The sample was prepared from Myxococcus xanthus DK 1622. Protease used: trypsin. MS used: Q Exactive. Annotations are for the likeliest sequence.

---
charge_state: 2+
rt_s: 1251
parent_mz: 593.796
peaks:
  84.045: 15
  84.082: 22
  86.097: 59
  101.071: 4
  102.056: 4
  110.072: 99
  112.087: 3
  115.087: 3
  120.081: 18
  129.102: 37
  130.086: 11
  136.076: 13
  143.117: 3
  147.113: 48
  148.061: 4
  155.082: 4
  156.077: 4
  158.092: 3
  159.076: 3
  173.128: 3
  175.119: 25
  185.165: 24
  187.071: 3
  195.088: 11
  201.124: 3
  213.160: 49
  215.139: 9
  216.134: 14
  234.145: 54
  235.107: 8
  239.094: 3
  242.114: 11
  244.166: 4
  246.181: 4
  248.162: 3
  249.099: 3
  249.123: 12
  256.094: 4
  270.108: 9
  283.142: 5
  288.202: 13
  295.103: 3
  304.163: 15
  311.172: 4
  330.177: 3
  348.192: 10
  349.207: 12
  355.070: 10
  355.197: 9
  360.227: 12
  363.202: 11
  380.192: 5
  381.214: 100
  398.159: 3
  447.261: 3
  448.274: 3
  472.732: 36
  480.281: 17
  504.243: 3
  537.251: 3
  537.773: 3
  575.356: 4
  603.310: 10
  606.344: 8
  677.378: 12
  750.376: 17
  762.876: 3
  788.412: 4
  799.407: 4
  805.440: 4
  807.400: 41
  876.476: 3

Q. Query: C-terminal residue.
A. R = arginine.

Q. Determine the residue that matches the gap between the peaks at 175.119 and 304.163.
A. Taking the difference yields 129.044, in agreement with glutamate (E), residue mass 129.043.

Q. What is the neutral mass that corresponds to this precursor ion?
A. 1185.577 Da, found by subtracting 1.00728 from the m/z and multiplying the difference by 2.

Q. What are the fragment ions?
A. 175.12 -> y1 | 304.16 -> y2 | 504.24 -> y4 | 603.31 -> y5 | 750.38 -> y6 | 807.40 -> y7 | 472.73 -> y8²⁺ | 537.25 -> y9²⁺ | 380.19 -> b3 | 158.09 -> y1-NH3 | 215.14 -> a2 | 84.05 -> immonium E-H2O | 86.10 -> immonium L/I | 102.06 -> immonium E | 110.07 -> immonium H | 112.09 -> immonium R-NH3 | 120.08 -> immonium F

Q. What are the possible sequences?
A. LEHGFVAEER (confidence 0.99)